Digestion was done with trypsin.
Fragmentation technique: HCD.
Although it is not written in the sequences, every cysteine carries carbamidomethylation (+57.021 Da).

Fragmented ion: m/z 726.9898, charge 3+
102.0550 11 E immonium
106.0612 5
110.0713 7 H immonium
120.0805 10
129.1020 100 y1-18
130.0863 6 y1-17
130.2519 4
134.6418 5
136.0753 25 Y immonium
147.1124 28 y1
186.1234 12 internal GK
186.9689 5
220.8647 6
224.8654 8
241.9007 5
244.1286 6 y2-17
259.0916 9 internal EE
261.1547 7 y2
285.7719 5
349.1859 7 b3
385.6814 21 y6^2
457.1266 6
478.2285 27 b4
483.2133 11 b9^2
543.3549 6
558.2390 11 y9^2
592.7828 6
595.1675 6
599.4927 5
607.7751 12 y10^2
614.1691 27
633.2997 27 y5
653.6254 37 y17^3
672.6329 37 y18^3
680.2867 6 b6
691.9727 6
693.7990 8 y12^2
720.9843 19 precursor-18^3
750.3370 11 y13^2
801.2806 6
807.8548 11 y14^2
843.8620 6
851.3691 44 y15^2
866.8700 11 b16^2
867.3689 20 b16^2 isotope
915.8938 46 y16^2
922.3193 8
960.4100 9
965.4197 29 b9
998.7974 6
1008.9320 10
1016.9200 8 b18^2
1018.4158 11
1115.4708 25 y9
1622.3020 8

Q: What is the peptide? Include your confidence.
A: YGKESDLGDVSEEHGEWNK (99%)